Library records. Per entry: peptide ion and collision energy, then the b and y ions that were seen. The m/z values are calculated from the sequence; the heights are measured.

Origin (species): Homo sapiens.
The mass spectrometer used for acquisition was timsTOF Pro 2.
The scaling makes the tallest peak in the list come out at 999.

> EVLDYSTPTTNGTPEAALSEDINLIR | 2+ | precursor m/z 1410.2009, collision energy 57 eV
-----
	288.203 / 702 (y2)
	401.287 / 633 (y3)
	457.229 / 821 (b4)
	515.330 / 821 (y4)
	620.293 / 979 (b5)
	628.414 / 821 (y5)
	707.325 / 999 (b6)
	743.441 / 455 (y6)
	808.372 / 939 (b7)
	872.484 / 722 (y7)
	959.516 / 643 (y8)
	1006.473 / 425 (b9)
	1072.600 / 801 (y9)
	1143.637 / 554 (y10)
	1214.674 / 504 (y11)
	1221.563 / 772 (b11)
	1278.585 / 475 (b12)
	1379.633 / 999 (b13)
	1440.769 / 841 (y13)
-----

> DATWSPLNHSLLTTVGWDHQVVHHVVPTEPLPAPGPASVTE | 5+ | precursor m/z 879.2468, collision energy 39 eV
-----
	435.209 / 681 (y4)
	561.230 / 394 (b5)
	603.298 / 389 (y6)
	660.320 / 338 (y7)
	757.373 / 999 (y8)
	828.410 / 131 (y9)
	885.410 / 217 (b8)
	925.463 / 560 (y10)
	1022.469 / 434 (b9)
	1109.501 / 116 (b10)
	1130.543 / 560 (b20^2+)
	1229.611 / 439 (b22^2+)
	1264.642 / 272 (y13)
	1465.738 / 389 (b26^2+)
	1693.854 / 182 (b16)
-----

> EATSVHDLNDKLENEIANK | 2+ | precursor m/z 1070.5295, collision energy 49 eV
-----
	332.193 / 924 (y3)
	445.277 / 881 (y4)
	625.294 / 999 (b6)
	688.362 / 752 (y6)
	817.405 / 849 (y7)
	930.489 / 741 (y8)
	1082.475 / 881 (b10)
-----